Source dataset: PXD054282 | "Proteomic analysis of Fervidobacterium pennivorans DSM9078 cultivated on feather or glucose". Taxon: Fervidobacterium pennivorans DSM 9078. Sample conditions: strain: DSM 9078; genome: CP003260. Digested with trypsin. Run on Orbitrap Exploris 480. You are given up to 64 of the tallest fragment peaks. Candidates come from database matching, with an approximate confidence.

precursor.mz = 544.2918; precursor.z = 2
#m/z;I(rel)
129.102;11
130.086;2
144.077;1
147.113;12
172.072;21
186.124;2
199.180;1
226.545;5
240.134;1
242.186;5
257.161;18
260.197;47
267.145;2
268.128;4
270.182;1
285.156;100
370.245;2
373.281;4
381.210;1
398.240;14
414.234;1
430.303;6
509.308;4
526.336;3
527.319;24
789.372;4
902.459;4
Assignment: GKIEIDQER
Conf.: good, 90%
Runners-up: n/a
Calculated mass: 1086.5669 Da | Share of listed intensity explained: 3% | Cleavages seen: 2 of 8 | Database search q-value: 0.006 | From protein: NADH:ubiquinone oxidoreductase chain I-like protein (Ferpe_0348, H9UAE6) | Residues: 6-14 | Protein's organism: Fervidobacterium pennivorans | Precursor neutral mass: 1086.569 Da
Fragment annotation: b2 at 186.124 | y6 at 789.372 | y7 at 902.459